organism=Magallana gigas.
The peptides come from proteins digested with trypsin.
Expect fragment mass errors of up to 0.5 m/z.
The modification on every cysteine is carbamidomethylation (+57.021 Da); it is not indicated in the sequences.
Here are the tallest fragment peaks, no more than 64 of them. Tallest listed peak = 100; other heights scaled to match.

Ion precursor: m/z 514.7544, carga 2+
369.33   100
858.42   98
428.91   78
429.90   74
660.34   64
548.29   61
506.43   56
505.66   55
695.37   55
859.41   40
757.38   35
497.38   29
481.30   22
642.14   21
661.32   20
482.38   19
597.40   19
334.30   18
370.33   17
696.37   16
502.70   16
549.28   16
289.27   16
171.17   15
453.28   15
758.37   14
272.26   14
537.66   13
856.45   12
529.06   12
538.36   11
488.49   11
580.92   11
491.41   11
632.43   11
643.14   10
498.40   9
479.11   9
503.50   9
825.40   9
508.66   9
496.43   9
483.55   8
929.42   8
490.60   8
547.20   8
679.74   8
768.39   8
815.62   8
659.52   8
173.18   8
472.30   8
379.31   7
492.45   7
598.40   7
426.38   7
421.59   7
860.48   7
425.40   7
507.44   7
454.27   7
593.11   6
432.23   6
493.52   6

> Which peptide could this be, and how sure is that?
VAYFGTADGK
Confidence: very strong, 99%

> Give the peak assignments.
b2+ 171.17, b3+ 334.30, a4+ 453.28, b4+ 481.30, y5+ 491.41, parent-H2O++ 505.66, b5+ 538.36, y6+ 548.29, y6+ 13C 549.28, y7+ 695.37, y7+ 13C 696.37, b8+ 825.40, y8+ 858.42, y8+ 13C 859.41, y9+ 929.42

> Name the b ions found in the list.
b2, b3, b4, b5 and b8.